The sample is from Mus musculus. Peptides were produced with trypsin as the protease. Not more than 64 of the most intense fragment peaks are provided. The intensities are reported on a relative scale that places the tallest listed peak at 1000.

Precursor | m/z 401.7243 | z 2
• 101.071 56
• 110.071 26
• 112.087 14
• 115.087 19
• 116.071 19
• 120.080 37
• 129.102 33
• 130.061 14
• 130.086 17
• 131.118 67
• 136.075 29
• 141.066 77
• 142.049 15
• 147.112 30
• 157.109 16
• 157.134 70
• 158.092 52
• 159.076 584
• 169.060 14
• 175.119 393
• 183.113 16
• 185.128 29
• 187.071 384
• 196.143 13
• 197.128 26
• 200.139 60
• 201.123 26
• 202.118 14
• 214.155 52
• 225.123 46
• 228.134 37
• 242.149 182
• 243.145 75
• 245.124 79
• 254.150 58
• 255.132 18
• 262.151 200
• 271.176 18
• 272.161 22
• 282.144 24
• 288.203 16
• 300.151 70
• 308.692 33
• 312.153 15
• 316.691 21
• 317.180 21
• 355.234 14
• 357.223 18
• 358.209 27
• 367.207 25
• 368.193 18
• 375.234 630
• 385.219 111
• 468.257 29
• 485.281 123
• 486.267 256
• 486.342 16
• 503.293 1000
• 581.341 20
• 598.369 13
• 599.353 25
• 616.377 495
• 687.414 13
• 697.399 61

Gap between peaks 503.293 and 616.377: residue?
With a residue mass of 113.084, leucine or isoleucine (L/I) matches the gap of 113.084.

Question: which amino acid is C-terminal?
The residue is arginine (R).

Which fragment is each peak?
101.071 is immonium Q; 112.087 is immonium R-NH3; 157.109 is y1-H2O; 157.134 is int. AL-CO; 158.092 is y1-NH3; 159.076 is a2; 169.060 is b2-H2O; 175.119 is y1; 183.113 is int. IS-H2O; 185.128 is int. AL; 187.071 is b2; 201.123 is int. IS; 214.155 is int. LQ-CO; 242.149 is int. LQ; 243.145 is y4-H2O++; 245.124 is y2-NH3; 262.151 is y2; 272.161 is a3; 282.144 is b3-H2O; 300.151 is b3; 308.692 is y5++; 355.234 is int. LQI; 357.223 is y3-H2O; 358.209 is y3-NH3; 375.234 is y3; 485.281 is y4-H2O; 486.267 is y4-NH3; 503.293 is y4; 598.369 is y5-H2O; 599.353 is y5-NH3; 616.377 is y5; 687.414 is y6

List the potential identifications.
1) DALQISR - 99%

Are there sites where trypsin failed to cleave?
Missed sites: 0.

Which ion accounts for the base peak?
The peak at m/z 503.293 is assigned to y4, which represents the last 4 residues (QISR), charge 1+.

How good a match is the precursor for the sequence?
Theoretical m/z 401.7245; mass error -0.5 ppm.

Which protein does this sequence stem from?
Dipeptidase 1 (Dpep1, P31428), residues 222 to 228; it is shared, with other genes numbering 1.